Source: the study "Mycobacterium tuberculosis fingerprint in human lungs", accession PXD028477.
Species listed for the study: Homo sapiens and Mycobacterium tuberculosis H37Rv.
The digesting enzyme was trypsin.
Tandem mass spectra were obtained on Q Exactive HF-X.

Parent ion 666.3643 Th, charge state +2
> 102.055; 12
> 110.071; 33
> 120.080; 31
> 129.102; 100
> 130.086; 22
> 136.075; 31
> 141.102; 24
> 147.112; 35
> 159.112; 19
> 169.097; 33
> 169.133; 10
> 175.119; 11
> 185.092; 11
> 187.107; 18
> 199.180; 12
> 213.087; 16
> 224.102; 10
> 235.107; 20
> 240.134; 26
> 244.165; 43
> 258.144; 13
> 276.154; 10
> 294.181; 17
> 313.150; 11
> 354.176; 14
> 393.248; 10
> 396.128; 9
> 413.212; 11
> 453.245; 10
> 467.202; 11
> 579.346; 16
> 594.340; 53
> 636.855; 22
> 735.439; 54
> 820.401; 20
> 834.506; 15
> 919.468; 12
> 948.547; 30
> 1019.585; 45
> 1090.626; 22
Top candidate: GSPAANVGVK(cm)VFK
Est. probability: 0.75
Other candidates: none found
Identified fragments: 147.112 = y1, 294.181 = y2, 393.248 = y3, 579.346 = y4, 735.439 = y6, 834.506 = y7, 948.547 = y8, 1019.585 = y9, 1090.626 = y10, 594.340 = y11²⁺, 313.150 = b4, 129.102 = y1-H2O, 130.086 = y1-NH3, 224.102 = b3-H2O, 141.102 = internal PA-CO, 169.097 = internal PA, 185.092 = internal SP, 240.134 = internal PAA, 354.176 = internal PAAN, 453.245 = internal PAANV, 120.080 = Imm-F